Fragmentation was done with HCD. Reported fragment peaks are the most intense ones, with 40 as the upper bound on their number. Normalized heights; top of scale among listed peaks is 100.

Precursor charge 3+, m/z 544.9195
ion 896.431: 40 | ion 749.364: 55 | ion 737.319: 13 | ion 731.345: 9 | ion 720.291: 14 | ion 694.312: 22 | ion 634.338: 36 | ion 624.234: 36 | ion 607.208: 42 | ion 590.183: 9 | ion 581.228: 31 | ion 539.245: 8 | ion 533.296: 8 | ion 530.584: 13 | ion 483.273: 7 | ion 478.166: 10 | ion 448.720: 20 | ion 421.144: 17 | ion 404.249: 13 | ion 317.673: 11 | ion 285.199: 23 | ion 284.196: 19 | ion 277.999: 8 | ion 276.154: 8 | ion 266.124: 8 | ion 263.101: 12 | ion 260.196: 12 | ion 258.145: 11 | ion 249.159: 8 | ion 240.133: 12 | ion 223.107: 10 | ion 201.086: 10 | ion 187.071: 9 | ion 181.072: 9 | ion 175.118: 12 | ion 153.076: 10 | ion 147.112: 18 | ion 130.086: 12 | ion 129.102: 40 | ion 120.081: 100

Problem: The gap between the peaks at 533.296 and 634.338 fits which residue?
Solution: The gap comes to 101.042. The residue that fits is threonine (T), residue mass 101.048.

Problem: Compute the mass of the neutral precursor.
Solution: The expression (m/z − 1.00728) × 3 evaluates to 1631.737 Da.

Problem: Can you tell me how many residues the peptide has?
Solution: Its length is 13 residues.

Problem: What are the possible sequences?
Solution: [Carbamyl]-HQEGEIFDTEKEK
Assignment confidence: near certain, 99%

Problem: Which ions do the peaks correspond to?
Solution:
147.11,y1
276.15,y2
404.25,y3
533.30,y4
634.34,y5
317.67,y5^2+
749.36,y6
896.43,y7
448.72,y7^2+
181.07,b1
624.23,b5
737.32,b6
129.10,y1-H2O
130.09,y1-NH3
258.15,y2-H2O
421.14,b3-NH3
478.17,b4-NH3
607.21,b5-NH3
720.29,b6-NH3
153.08,a1
539.25,p-NH3^3+
187.07,int. EG
263.10,int. FD
120.08,F immonium

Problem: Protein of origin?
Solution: Large ribosomal subunit protein eL6 (RPL6, Q02878), residues 227 to 239.

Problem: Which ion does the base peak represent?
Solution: Assignment for m/z 120.081: F immonium, i.e. the immonium ion of phenylalanine.

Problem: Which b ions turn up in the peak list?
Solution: b1, b5 and b6.